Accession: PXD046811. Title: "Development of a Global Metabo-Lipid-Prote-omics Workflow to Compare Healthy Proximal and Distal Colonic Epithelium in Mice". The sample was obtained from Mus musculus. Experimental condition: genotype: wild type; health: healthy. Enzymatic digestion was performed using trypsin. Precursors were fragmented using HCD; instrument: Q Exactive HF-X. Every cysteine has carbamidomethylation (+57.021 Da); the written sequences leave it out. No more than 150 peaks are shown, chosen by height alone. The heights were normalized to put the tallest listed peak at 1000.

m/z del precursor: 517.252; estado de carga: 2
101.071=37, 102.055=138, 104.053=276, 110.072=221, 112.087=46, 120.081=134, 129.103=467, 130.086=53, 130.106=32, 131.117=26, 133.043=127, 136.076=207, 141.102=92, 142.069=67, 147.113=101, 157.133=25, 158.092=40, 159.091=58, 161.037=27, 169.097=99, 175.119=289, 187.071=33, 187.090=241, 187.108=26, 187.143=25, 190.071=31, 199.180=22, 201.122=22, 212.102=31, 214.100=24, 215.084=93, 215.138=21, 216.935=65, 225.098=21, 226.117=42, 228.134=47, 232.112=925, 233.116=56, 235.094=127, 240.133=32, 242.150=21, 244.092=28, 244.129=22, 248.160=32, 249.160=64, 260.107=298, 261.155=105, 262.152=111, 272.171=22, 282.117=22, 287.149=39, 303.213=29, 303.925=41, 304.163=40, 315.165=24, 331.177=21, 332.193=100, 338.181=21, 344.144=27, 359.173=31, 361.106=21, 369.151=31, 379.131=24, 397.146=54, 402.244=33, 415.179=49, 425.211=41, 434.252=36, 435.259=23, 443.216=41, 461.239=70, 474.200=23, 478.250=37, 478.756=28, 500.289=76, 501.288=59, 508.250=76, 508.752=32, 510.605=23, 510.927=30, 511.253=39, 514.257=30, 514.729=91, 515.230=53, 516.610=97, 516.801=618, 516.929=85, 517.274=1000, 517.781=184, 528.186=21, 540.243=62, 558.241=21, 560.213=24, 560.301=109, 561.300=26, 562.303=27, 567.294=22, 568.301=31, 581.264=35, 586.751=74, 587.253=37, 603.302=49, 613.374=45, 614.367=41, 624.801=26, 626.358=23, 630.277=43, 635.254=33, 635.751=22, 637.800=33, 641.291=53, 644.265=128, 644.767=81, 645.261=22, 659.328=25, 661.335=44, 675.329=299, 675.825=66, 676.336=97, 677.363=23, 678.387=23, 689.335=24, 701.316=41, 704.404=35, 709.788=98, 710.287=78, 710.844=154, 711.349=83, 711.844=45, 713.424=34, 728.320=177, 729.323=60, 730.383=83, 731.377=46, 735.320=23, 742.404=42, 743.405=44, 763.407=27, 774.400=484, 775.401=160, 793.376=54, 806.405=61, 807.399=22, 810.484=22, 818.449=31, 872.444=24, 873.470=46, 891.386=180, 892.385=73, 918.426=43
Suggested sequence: CVVDVEANK 99%
PTMs: only the fixed ones | Formula: C42H72N12O16S | Calculated monoisotopic mass: 1032.4910 Da | Share of listed intensity explained: 32% | Backbone bonds with an ion: 8 of 8 | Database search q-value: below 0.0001 | From protein: Kinesin family member 13B (Kif13b, A0A286YCV9) | Species: Mus musculus | Observed mass: 1032.489 Da | Residues whose order the peaks leave open: none
Fragment annotation: y1 +K 147.113 | y2 +N 261.155 | y3 +A 332.193 | y4 +E 461.239 | y5 +V 560.301 | y6 +D 675.329 | y7 +V 774.400 | y8 +V 873.470 | b2 +CV 260.107 | b3 +V 359.173 | b4 +D 474.200 | y1-H2O 129.103 | y1-NH3 130.086 | y2-NH3 244.129 | y3-NH3 315.165 | a1 133.043 | a2 232.112 | a3 331.177 | parent-H2O(2+) 508.250 | internal DVE 344.144 | internal DVEA 415.179 | internal VDVE 443.216 | E immonium 102.055 | y1-H2O iso1 130.106 | a2 iso1 233.116 | parent-H2O(2+) iso1 508.752 | y5 iso1 561.300 | y6 iso1 676.336 | y7 iso1 775.401